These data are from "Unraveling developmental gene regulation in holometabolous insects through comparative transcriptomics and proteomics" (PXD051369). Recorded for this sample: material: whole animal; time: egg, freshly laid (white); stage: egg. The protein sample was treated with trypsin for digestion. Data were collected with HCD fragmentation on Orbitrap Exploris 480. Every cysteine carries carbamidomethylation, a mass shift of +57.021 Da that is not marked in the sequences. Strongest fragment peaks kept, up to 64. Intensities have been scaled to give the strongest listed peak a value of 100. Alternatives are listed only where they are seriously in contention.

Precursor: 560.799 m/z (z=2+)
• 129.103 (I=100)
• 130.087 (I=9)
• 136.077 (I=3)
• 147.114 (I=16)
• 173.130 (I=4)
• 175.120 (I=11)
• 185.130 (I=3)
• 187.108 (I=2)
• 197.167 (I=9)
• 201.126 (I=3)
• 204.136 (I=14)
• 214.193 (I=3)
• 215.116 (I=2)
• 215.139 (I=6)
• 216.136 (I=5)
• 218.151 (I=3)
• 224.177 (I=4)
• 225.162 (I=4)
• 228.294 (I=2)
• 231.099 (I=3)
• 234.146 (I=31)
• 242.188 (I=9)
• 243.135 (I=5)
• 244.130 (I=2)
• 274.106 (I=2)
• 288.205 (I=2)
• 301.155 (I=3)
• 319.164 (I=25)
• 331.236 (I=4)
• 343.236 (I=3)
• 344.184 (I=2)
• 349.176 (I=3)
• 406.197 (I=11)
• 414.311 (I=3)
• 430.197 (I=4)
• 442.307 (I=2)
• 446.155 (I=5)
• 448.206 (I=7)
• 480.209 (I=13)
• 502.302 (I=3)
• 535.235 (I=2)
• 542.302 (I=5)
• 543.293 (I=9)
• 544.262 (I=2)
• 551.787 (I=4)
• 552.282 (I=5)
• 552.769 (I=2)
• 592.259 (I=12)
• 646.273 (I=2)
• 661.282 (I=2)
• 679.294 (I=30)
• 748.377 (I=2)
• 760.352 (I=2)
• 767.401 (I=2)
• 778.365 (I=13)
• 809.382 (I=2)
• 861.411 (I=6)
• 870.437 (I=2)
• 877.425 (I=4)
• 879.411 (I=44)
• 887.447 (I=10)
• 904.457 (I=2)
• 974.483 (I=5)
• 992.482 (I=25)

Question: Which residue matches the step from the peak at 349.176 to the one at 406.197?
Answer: Observed 57.021, residue mass 57.021, matched to glycine (G).

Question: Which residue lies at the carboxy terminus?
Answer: That is lysine (K).

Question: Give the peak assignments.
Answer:
| m/z | ion |
|---|---|
| 129.103 | y1-H2O |
| 130.087 | y1-NH3 |
| 147.114 | y1 |
| 173.130 | int TV-CO |
| 187.108 | int VS |
| 201.126 | int TV |
| 214.193 | a2 |
| 215.139 | int LT |
| 216.136 | y2-H2O |
| 224.177 | b2-H2O |
| 225.162 | b2-NH3 |
| 234.146 | y2 |
| 242.188 | b2 |
| 244.130 | int VSG |
| 274.106 | int SGE |
| 343.236 | b3 |
| 349.176 | y3 |
| 406.197 | y4 |
| 414.311 | a4 |
| 442.307 | b4 |
| 535.235 | y5 |
| 551.787 | p-H2O++ |
| 552.282 | p-NH3++ |
| 592.259 | y6 |
| 661.282 | y7-H2O |
| 679.294 | y7 |
| 760.352 | y8-H2O |
| 778.365 | y8 |
| 861.411 | y9-H2O |
| 870.437 | b9-NH3 |
| 879.411 | y9 |
| 887.447 | b9 |
| 974.483 | b10 |
| 992.482 | y10 |

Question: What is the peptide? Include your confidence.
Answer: {"KLTVSGEGDSK": "confident, 99%"}

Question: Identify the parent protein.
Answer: Endoplasmic reticulum transmembrane protein (101735495, A0A8R2ANS9), residues 211 to 221.

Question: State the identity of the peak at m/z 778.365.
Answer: m/z 778.365 corresponds to y8, i.e. the last 8 residues (VSGEGDSK), charge 1+.

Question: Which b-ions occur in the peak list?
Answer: b2, b3, b4, b9 and b10.